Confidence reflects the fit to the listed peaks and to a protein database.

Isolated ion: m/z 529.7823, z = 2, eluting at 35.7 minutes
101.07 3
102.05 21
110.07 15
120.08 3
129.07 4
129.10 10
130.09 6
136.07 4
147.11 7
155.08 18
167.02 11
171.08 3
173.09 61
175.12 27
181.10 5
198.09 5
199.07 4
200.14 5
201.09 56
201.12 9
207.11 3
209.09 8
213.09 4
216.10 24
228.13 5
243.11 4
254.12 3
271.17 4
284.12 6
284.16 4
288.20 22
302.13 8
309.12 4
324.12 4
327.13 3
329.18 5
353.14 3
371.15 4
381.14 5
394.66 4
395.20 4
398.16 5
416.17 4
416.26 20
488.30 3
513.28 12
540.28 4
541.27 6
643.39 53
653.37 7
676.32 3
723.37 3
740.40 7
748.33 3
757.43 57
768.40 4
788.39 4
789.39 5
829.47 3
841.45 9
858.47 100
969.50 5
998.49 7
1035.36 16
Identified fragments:
* 101.07 = imm(Q)
* 102.05 = imm(E)
* 173.09 = a2
* 175.12 = y1
* 198.09 = internal TN-H2O
* 200.14 = internal NI-CO
* 201.09 = b2
* 216.10 = internal TN
* 228.13 = internal NI
* 243.11 = internal NQ
* 271.17 = y2-NH3
* 284.12 = b3-H2O
* 288.20 = y2
* 302.13 = b3
* 329.18 = internal TNI
* 398.16 = b4-H2O
* 416.17 = b4
* 416.26 = y3
* 513.28 = y4-NH3
* 643.39 = y5
* 740.40 = y6-NH3
* 757.43 = y6
* 841.45 = y7-NH3
* 858.47 = y7
* 969.50 = y8-H2O
Putative IDs:
  AETNINQLR [99%]
Mods: none | Formula: C43H75N15O16 | Bond coverage: 6 of 8 | Source protein: Diguanylate cyclase VdcA (vdcA, Q9KKZ4) | Location: 78-86 | Residues the ladder does not order: A1-E2, I5-N6

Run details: The sample was prepared from Vibrio cholerae O1 biovar El Tor str. N16961. Sample details: material: cell lysate immunoprecipitate; genotype: wild type with SPA-tagged vcdP over-expression plasmid; treatment: anti-FLAG pull-down; medium: LB; time: mid-log phase. Enzyme used for proteolysis: trypsin. Data were collected with HCD fragmentation on Q Exactive Plus.